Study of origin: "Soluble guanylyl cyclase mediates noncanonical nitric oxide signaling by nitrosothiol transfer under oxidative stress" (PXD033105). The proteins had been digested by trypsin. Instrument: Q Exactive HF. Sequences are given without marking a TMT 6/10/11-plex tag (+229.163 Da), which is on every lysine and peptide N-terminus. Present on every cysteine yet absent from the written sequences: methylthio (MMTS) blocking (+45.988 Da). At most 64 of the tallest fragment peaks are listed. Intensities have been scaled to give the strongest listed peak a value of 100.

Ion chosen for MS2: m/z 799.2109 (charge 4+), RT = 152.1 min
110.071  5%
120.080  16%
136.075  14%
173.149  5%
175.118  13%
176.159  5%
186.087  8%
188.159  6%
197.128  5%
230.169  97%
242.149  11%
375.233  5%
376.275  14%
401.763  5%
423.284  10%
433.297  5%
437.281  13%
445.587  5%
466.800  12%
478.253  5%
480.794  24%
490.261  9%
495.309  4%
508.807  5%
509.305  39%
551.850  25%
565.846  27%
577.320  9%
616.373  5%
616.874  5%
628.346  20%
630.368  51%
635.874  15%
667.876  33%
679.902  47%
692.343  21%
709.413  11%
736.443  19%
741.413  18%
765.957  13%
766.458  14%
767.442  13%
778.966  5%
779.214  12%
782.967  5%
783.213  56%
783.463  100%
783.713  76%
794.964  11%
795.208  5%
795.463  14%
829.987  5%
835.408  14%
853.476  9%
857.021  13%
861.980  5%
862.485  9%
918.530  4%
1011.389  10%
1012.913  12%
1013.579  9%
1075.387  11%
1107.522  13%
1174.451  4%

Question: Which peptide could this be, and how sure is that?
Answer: KSQASGIEVIQLFPEKGNM[Oxidation]GK [near certain]

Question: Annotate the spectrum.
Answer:
| m/z | ion |
|---|---|
| 120.08 | imm(F) |
| 230.17 | cleaved tag |
| 376.28 | y1 |
| 401.76 | b3++ |
| 433.30 | y2 |
| 437.28 | b4++ |
| 445.59 | y8+++ |
| 480.79 | b5++ |
| 509.31 | b6++ |
| 565.85 | b7++ |
| 630.37 | b8++ |
| 635.87 | y8-CH4SO++ |
| 667.88 | y8++ |
| 679.90 | b9++ |
| 709.41 | y9-CH4SO++ |
| 736.44 | b10++ |
| 741.41 | y9++ |
| 783.21 | prec-CH4SO++++ |
| 783.46 | prec-CH4SO++++ iso1 |
| 783.71 | prec-CH4SO++++ iso2 |
| 794.96 | prec-NH3++++ |
| 795.21 | prec-NH3++++ iso1 |
| 795.46 | prec-NH3++++ iso2 |
| 829.99 | y11-CH4SO++ |
| 853.48 | y11-NH3++ |
| 857.02 | b12++ |
| 861.98 | y11++ |
| 862.49 | y11++ iso1 |
| 918.53 | y12++ |

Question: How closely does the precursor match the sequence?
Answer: Calc. m/z 799.2161, error -6.5 ppm.

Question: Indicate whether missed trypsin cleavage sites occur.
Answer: No cut occurred after K1 and K16, so the count is 2.

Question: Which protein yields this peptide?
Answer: Apoptosis-inducing factor 1, mitochondrial (Aifm1, Q9Z0X1, Mus musculus), residues 321 to 341; the same sequence is also encoded elsewhere (other genes: 1).